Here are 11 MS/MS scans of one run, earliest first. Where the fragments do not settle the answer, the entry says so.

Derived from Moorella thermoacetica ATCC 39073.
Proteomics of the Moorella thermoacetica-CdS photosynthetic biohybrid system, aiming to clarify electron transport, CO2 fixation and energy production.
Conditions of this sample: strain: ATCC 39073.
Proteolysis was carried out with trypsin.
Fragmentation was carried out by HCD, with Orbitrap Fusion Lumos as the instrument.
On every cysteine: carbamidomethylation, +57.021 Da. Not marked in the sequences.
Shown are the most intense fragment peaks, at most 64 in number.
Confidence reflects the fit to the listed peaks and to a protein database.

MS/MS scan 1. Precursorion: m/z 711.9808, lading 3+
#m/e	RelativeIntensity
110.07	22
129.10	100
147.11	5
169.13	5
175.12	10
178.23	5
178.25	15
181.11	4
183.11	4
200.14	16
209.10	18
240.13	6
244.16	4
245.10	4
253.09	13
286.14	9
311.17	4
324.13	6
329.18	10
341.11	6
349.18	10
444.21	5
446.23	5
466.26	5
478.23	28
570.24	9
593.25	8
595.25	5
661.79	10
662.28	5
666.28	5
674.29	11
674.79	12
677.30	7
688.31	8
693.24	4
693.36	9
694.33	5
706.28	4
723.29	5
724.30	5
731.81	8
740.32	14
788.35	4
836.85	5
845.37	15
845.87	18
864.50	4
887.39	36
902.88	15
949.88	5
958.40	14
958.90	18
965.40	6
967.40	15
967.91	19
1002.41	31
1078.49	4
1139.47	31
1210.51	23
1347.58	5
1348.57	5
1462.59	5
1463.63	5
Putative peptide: AKEN(+0.98)NIDHAHDFFDESSR picked at isotope +1
Confidence: good, 90%
Mods: deamidation on N4
Residues the ladder does not order: A1-K2
Marked peaks: 110.07 immonium H, 175.12 y1, 181.11 internal HA-CO, 183.11 b2-NH3, 200.14 b2, 209.10 internal HA, 253.09 internal DH, 311.17 b3-H2O, 324.13 internal DHA, 329.18 b3, 349.18 y3, 444.21 b4, 478.23 y4, 570.24 y9(2+), 593.25 y5, 674.29 y11(2+), 674.79 y11(2+) 13C, 688.31 b12-H2O(2+), 723.29 y6-NH3, 724.30 y6-NH3 13C, 731.81 y12(2+), 740.32 y6, 788.35 y13(2+), 836.85 y14-NH3(2+), 845.37 y14(2+), 845.87 y14(2+) 13C, 887.39 y7, 902.88 y15(2+), 958.40 y16-H2O(2+), 958.90 y16-NH3(2+), 967.40 y16(2+), 1002.41 y8, 1139.47 y9, 1210.51 y10, 1347.58 y11, 1462.59 y12

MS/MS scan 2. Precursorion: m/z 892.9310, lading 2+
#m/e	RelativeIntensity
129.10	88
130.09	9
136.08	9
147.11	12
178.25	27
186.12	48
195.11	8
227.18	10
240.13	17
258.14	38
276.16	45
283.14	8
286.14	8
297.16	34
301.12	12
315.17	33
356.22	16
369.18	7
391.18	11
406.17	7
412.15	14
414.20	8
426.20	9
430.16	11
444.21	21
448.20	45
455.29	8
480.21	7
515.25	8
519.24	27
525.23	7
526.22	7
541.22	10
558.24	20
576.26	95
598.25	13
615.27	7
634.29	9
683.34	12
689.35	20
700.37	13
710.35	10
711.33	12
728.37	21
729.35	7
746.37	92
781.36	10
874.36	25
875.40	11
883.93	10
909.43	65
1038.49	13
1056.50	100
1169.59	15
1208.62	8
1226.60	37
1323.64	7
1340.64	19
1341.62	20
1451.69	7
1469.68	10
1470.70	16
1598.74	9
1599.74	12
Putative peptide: GKEENGIFYGLGAGDEK picked at isotope +1
Confidence: firm, 99%
Mods: none
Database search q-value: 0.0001
Residues the ladder does not order: G1-K2
Marked peaks: 129.10 y1-H2O, 130.09 y1-NH3, 136.08 immonium Y, 147.11 y1, 186.12 b2, 258.14 y2-H2O, 276.16 y2, 297.16 b3-H2O, 301.12 internal ENG, 315.17 b3, 391.18 y3, 414.20 internal ENGI, 426.20 b4-H2O, 430.16 internal EENG, 444.21 b4, 448.20 y4, 519.24 y5, 541.22 b5-NH3, 576.26 y6, 598.25 b6-NH3, 615.27 b6, 689.35 y7, 710.35 b7-H2O, 711.33 b7-NH3, 729.35 y8-NH3, 746.37 y8, 909.43 y9, 1038.49 b9, 1056.50 y10, 1169.59 y11, 1226.60 y12, 1340.64 y13, 1451.69 y14-H2O, 1598.74 y15, 1599.74 y15 13C

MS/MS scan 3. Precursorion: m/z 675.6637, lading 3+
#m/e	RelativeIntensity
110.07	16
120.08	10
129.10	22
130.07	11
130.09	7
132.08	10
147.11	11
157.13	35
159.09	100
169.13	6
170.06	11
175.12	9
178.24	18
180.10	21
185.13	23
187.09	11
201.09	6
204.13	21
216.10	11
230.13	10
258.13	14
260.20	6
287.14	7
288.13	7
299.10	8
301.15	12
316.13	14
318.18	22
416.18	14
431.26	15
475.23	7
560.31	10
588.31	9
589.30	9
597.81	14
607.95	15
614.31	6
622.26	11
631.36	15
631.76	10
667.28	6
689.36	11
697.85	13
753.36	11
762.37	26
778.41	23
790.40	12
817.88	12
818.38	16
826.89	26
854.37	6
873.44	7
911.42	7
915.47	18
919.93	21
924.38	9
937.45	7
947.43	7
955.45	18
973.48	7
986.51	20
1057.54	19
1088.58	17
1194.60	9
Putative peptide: IAWEEAEHAAHFAELNGK picked at isotope +2
Confidence: firm, 99%
Mods: none
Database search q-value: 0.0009
Residues the ladder does not order: A6-E7, F12-A13
Marked peaks: 110.07 immonium H, 120.08 immonium F, 129.10 y1-H2O, 130.09 y1-NH3, 147.11 y1, 157.13 a2, 159.09 immonium W, 185.13 b2, 201.09 internal EA, 204.13 y2, 230.13 internal AW-CO, 258.13 internal AW, 288.13 internal WE-CO, 301.15 y3-NH3, 316.13 internal WE, 318.18 y3, 431.26 y4, 560.31 y5, 597.81 y11(2+), 697.85 y13(2+), 753.36 y14-H2O(2+), 762.37 y14(2+), 778.41 y7, 817.88 y15-H2O(2+), 818.38 y15-NH3(2+), 826.89 y15(2+), 915.47 y8, 919.93 y16(2+), 955.45 y17(2+), 986.51 y9, 1057.54 y10, 1194.60 y11

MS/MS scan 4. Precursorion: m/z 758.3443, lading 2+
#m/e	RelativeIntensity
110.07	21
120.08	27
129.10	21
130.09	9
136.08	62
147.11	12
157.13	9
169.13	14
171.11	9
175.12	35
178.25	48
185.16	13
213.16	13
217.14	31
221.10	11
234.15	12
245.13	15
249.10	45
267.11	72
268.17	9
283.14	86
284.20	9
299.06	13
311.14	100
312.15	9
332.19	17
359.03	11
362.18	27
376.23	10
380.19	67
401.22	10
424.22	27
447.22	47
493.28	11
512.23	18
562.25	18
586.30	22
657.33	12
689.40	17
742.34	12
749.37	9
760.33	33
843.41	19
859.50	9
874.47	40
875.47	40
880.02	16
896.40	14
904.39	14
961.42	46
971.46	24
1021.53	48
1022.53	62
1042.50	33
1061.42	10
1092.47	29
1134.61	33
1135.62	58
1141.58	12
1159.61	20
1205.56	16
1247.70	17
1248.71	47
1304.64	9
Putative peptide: YFLMGGSPTDN(+0.98)NAK
Confidence: good, 95%
Mods: deamidation on N11
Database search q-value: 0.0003
Residues the ladder does not order: Y1-F2, G6-T9, N12-A13
Marked peaks: 120.08 immonium F, 129.10 y1-H2O, 130.09 y1-NH3, 136.08 immonium Y, 147.11 y1, 283.14 a2, 311.14 b2, 332.19 y3, 424.22 b3, 447.22 y4, 562.25 y5, 742.34 y7-H2O, 904.39 y9, 961.42 y10, 1092.47 y11, 1205.56 y12

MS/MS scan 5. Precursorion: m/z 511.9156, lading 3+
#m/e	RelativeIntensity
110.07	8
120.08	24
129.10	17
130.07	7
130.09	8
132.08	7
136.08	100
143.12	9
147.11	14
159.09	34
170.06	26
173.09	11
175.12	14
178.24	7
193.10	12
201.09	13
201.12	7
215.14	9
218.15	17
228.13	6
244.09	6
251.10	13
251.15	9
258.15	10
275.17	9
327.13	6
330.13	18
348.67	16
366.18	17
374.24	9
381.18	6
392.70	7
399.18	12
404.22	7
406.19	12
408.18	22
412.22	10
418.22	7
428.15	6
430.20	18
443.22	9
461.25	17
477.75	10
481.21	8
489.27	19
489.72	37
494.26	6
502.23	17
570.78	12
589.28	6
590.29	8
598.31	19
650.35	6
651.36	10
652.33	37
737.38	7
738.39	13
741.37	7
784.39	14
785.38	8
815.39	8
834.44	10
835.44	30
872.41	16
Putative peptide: AEEIFAGYYDVQK picked at isotope +1
Confidence: firm, 99%
Mods: none
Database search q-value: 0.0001
Residues the ladder does not order: A1-E2
Marked peaks: 120.08 immonium F, 129.10 y1-H2O, 130.09 y1-NH3, 136.08 immonium Y, 147.11 y1, 173.09 a2, 201.09 b2, 258.15 y2-NH3, 275.17 y2, 330.13 b3, 374.24 y3, 443.22 b4, 489.27 y4, 590.29 b5, 652.33 y5, 815.39 y6, 872.41 y7

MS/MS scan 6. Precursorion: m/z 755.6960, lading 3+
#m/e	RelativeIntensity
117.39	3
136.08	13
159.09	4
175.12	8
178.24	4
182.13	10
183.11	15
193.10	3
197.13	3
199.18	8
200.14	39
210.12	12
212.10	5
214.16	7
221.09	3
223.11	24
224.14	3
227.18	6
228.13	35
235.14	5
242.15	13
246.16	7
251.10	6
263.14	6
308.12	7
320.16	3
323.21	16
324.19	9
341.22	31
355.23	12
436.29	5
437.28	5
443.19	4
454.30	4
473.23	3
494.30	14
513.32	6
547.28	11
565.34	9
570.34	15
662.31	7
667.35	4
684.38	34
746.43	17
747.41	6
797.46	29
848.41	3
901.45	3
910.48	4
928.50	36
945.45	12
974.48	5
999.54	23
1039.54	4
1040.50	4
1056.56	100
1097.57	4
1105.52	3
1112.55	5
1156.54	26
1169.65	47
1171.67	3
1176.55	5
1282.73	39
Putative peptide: SYGYVYVASVAMGASHSQLM(+15.99)K
Confidence: tentative, 40%
Alternative assignments: SYGYVYVASVAM(+15.99)GASHSQLMK (speculative, 25%)
Marked peaks (best match): 136.08 immonium Y, 223.11 a2, 251.10 b2, 308.12 b3, 910.48 y9-CH4SO, 974.48 y9, 1105.52 y10, 1112.55 y11-CH4SO, 1176.55 y11

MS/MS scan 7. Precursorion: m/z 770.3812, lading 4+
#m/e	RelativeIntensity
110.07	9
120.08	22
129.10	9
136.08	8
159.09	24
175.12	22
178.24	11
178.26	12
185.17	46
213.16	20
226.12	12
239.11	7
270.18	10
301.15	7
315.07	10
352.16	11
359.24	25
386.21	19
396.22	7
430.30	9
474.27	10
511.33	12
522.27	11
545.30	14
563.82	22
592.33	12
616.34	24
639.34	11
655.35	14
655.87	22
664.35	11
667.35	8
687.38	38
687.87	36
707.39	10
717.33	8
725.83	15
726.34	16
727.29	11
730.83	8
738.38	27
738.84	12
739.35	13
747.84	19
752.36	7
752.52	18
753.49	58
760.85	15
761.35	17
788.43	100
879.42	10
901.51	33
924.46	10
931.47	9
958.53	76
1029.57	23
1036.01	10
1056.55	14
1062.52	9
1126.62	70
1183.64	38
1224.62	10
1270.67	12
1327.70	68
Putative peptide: HDLTTVAWFSQESSNPPQVM(+15.99)VALHPNR picked at isotope +1
Confidence: good, 85%
Mods: oxidation on M20
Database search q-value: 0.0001
Residues the ladder does not order: H1-V6, F9-N15, P17-V21, A22-H24, P25-N26
Marked peaks: 110.07 immonium H, 120.08 immonium F, 159.09 immonium W, 175.12 y1, 386.21 y3, 639.34 y11(2+), 655.87 y12-CH4SO(2+), 667.35 b6, 687.87 y12(2+), 707.39 y6, 738.38 b7, 924.46 b8

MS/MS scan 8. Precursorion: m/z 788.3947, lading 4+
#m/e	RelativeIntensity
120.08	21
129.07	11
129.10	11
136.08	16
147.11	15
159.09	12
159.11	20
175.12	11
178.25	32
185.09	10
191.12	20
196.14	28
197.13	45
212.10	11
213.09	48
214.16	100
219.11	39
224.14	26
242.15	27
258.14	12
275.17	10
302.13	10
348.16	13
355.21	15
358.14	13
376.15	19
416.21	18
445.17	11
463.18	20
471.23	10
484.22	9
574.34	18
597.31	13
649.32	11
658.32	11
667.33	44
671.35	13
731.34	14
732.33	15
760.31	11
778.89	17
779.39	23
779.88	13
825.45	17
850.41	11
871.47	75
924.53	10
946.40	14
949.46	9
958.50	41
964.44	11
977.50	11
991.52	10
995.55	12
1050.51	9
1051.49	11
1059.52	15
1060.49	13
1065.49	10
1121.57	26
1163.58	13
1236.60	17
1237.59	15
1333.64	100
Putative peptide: FALPNSEIMIHQPM(+15.99)GGTQGQAVDIEIHAK picked at isotope +2
Confidence: speculative, 25%
Alternative assignments: FALPNSEIM(+15.99)IHQPMGGTQGQAVDIEIHAK picked at isotope +2 (speculative, 25%); FALPN(+0.98)SEIM(+15.99)IHQPMGGTQGQAVDIEIHAK picked at isotope +1 (speculative, 5%)
Marked peaks (best match): 120.08 immonium F, 129.10 y1-H2O, 147.11 y1, 191.12 a2, 219.11 b2, 355.21 y3, 825.45 y7, 924.53 y8, 977.50 y27(3+), 995.55 y9, 1236.60 b11-NH3

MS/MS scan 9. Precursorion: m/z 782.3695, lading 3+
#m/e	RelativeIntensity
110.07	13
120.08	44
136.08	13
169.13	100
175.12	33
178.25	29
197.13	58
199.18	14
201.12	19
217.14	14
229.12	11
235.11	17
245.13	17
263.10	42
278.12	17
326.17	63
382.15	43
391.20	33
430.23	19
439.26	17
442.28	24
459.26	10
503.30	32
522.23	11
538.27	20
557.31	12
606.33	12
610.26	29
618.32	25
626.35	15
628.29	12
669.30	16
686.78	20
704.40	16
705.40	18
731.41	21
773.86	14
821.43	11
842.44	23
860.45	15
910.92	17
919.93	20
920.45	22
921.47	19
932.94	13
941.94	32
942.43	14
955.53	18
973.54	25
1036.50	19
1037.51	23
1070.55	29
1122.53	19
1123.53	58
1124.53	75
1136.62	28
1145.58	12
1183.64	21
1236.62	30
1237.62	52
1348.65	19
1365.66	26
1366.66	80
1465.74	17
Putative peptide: FDVTPTVTVSDGDLEIDTVQR, carrying a potassium ion in place of a proton (+37.956 Da) at an undetermined site
Confidence: tentative, 40%
Marked peaks: 120.08 immonium F, 175.12 y1, 235.11 a2, 263.10 b2, 503.30 y4, 618.32 y5, 731.41 y6, 842.44 y7-H2O, 860.45 y7, 932.94 y17-H2O(2+), 941.94 y17(2+), 955.53 y8-H2O, 973.54 y8, 1070.55 y9-H2O, 1145.58 y10

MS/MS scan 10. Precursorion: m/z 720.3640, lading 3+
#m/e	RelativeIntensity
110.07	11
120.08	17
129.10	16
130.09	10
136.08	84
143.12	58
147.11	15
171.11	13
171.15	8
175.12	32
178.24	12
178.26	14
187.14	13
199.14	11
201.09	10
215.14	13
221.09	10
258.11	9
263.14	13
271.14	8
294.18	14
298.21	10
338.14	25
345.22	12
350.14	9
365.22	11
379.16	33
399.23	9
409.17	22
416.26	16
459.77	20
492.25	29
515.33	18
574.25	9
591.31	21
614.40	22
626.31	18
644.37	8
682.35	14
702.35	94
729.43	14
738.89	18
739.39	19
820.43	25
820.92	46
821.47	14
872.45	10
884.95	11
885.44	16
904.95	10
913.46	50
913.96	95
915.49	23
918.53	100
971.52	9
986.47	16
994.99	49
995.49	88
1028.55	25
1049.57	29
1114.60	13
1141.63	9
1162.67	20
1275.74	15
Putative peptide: not identified

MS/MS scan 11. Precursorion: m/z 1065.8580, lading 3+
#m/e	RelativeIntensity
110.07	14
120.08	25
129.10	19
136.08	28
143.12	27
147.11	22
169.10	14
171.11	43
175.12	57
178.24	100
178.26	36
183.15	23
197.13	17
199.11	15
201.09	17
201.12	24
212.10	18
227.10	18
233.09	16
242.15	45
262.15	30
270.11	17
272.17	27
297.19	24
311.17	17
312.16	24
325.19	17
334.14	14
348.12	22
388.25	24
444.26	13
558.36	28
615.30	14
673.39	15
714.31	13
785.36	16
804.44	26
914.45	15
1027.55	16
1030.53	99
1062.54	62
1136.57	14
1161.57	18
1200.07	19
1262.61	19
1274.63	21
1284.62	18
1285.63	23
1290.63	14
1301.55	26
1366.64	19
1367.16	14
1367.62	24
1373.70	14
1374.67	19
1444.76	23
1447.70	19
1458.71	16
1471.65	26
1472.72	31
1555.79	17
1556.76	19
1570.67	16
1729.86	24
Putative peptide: AVAMYQELRPDVVTMDITMPEMDGIAAVK picked at isotope +1
Confidence: good, 90%
Mods: none
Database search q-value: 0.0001
Residues the ladder does not order: A1-V2, M4-R9, P10-D11, V13-I17, P20-E21, G24-I25, A26-V28
Marked peaks: 129.10 y1-H2O, 136.08 immonium Y, 143.12 a2, 147.11 y1, 171.11 b2, 242.15 b3, 312.16 internal PDV, 348.12 internal TMD, 388.25 y4, 558.36 y6, 673.39 y7, 804.44 y8, 1030.53 y10, 1062.54 b9, 1136.57 y21-NH3(2+), 1161.57 y11, 1262.61 y12, 1274.63 b11, 1373.70 b12, 1472.72 y14-H2O, 1555.79 b14-H2O, 1556.76 b14-NH3